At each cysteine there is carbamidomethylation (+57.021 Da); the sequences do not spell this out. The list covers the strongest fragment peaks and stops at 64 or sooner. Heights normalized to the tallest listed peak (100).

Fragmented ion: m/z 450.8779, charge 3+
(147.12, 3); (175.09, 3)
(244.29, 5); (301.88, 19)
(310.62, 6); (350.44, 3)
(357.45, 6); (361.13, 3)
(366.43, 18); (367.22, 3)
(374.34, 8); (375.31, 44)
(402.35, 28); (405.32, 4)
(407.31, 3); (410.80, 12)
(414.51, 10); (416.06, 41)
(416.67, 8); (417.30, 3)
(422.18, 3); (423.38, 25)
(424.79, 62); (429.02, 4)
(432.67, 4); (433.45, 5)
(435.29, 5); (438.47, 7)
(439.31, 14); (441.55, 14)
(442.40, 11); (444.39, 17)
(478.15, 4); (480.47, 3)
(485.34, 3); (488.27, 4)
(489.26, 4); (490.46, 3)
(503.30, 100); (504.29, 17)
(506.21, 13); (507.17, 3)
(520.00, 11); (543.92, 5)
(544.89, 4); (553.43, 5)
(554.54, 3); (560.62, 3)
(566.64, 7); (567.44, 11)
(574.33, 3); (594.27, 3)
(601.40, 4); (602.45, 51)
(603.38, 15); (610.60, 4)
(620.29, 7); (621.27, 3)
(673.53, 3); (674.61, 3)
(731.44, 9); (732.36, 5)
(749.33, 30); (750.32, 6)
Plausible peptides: {"MDSTANEVEQVK": "99%"}
Modifications: none
Chemical formula: C54H91N15O23S
Theoretical neutral mass: 1349.6133 Da
Mass error: -1.1 ppm
Intensity explained: 66%
Cleavages seen: 7 of 11
Neutral mass: 1349.612 Da
Order taken from the database: M1-T4, Q10-V11
Interpreted peaks: 147.12 [y1 +K] | 374.34 [y3 +QV] | 503.30 [y4 +E] | 602.45 [y5 +V] | 731.44 [y6 +E] | 423.38 [y7^2+ +N] | 435.29 [b4] | 506.21 [b5 +A] | 620.29 [b6 +N] | 310.62 [b6^2+] | 749.33 [b7 +E] | 375.31 [b7^2+] | 424.79 [b8^2+ +V] | 485.34 [y4-H2O] | 488.27 [b5-H2O] | 416.06 [b8-H2O^2+] | 301.88 [y5^2+ or b6-H2O^2+] | 366.43 [y6^2+ or b7-H2O^2+] | 504.29 [y4 isotope] | 507.17 [b5 isotope] | 603.38 [y5 isotope] | 621.27 [b6 isotope] | 732.36 [y6 isotope] | 750.32 [b7 isotope]

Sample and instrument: Species sampled: Magallana gigas. Experimental condition: material: gill mitochondria; extract: phosphoprotein-enriched mitochondrial proteins. Cleavage enzyme: trypsin. The fragment scans are low resolution (about ±0.5 m/z).